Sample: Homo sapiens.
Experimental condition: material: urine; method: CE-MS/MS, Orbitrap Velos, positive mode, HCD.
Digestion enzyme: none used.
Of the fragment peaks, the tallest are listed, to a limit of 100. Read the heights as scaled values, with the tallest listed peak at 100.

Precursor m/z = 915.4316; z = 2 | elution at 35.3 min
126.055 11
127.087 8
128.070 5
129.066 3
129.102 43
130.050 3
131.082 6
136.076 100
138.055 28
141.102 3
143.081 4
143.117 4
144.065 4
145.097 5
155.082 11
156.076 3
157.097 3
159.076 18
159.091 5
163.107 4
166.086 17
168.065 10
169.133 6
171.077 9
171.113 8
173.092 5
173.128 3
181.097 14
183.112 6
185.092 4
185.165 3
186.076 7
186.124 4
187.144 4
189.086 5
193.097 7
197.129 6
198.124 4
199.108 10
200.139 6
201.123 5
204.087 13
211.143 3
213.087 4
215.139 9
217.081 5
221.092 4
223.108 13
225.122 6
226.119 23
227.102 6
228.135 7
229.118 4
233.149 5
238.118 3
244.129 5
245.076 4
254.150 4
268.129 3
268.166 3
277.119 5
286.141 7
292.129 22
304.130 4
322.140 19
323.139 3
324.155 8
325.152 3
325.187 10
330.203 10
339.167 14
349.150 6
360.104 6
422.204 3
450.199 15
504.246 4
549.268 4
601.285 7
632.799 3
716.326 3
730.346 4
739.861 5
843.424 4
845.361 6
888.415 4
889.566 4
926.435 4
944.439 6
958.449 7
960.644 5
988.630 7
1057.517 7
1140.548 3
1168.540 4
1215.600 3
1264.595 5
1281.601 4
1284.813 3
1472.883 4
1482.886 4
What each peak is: Imm-Y at 136.08 | b3 at 322.14 | b2 at 159.08 | y1 at 166.09 | b4 at 450.20 | y2 at 223.11 | y3 at 324.16 | internal GYQ at 349.15 | a2 at 131.08 | internal DDE at 360.10 | b11 at 1264.60 | y11 at 1281.60 | b3-H2O at 304.13 | b5 at 549.27 | b8-H2O at 888.42 | a4 at 422.20 | b11++ at 632.80
Peptide: TGYQVDKNKDDELTGF
Match confidence: 99%
Chemical formula: C79H120N20O30; Theoretical neutral mass: 1828.8479 Da; Error: +0.4 ppm; Source protein: Cystatin-A (CSTA, P01040); Location: 83-98; Organism: Homo sapiens; Measured neutral mass: 1828.849 Da